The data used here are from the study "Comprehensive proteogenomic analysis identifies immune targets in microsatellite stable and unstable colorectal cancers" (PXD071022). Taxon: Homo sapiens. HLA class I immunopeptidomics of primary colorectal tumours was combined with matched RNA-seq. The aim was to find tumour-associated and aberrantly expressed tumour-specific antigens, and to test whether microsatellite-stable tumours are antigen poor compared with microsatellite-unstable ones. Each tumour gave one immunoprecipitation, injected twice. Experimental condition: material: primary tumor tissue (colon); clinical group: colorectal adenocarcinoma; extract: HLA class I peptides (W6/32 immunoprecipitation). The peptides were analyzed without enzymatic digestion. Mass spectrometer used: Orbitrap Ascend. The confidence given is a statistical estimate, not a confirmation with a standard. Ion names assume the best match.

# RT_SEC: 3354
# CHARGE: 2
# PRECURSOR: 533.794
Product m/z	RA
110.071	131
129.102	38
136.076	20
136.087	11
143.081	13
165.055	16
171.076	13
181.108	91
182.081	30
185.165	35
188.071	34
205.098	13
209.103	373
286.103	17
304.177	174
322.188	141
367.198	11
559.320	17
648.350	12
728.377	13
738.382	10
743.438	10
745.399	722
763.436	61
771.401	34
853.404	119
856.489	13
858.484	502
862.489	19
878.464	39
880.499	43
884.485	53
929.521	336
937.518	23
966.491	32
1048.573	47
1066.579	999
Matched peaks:
- 110.07: imm. H
- 181.11: a2
- 205.10: y1
- 209.10: b2
- 304.18: b3-H2O
- 322.19: b3
- 648.35: y5
- 728.38: y6-NH3
- 745.40: y6
- 858.48: y7
- 862.49: b8
- 929.52: y8
- 1066.58: prec
Interpretation: HAIPLRSSW
Chance of being right: 0.99
Modified residues: none
Chemical formula: C49H75N15O12
Explained intensity: 83%
Backbone bonds with an ion: 5 of 8
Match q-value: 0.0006
Measured neutral mass: 1065.573 Da
Stretches of unproven order: L5-S8
Probable second peptide in the scan: VLDERSALY [z=2] - y1 182.08, y6 738.38, b7 771.40, y7 853.40, b8 884.49, y8 966.49